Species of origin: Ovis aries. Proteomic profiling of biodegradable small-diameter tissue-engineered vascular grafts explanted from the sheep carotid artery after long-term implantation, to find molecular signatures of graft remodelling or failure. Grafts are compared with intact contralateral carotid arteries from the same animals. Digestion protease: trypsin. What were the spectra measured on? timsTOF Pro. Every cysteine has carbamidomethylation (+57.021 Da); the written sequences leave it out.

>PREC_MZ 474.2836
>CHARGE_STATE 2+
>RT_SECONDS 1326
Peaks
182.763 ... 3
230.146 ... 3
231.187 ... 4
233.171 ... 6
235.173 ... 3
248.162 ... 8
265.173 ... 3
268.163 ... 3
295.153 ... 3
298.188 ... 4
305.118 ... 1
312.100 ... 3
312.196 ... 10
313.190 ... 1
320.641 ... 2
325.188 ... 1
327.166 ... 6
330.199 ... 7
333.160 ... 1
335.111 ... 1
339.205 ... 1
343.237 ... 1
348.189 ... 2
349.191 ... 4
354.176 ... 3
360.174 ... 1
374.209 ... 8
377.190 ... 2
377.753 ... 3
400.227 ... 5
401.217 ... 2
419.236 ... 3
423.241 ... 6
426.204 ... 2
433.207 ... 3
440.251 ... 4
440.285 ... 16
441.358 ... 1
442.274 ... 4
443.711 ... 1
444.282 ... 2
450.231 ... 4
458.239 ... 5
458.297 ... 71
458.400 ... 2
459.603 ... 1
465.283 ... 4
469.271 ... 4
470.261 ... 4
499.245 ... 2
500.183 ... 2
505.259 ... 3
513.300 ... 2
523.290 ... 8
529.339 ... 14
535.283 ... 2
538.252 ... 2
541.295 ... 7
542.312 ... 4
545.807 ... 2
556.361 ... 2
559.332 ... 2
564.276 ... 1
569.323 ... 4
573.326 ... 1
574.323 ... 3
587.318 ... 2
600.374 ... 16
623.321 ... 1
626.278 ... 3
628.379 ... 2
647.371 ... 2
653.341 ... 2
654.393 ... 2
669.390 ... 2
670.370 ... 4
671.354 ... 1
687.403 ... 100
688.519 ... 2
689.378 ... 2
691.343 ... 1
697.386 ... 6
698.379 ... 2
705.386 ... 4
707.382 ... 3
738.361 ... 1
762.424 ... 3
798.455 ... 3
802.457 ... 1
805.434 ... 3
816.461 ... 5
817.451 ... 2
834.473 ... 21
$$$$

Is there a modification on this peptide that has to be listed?
Negative.

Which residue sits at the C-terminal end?
Lysine, symbol K.

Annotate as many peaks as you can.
{"248.162": "y2", "458.297": "y4", "529.339": "y5", "265.173": "y5 2+", "600.374": "y6", "687.403": "y7", "834.473": "y8", "348.189": "b3", "419.236": "b4", "587.318": "b6", "230.146": "y2-H2O", "343.237": "y3-H2O", "440.285": "y4-H2O", "669.390": "y7-H2O", "670.370": "y7-NH3", "816.461": "y8-H2O", "817.451": "y8-NH3", "401.217": "b4-H2O", "465.283": "precursor-H2O 2+", "327.166": "internal SAAP"}

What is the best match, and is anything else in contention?
IFSAAPLTK
Conf.: 99%
Alternative assignments: none

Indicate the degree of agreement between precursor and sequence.
Referenced to the computed m/z of 474.2817, the error is +4.1 ppm.

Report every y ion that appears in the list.
y2, y4, y5, y6, y7 and y8.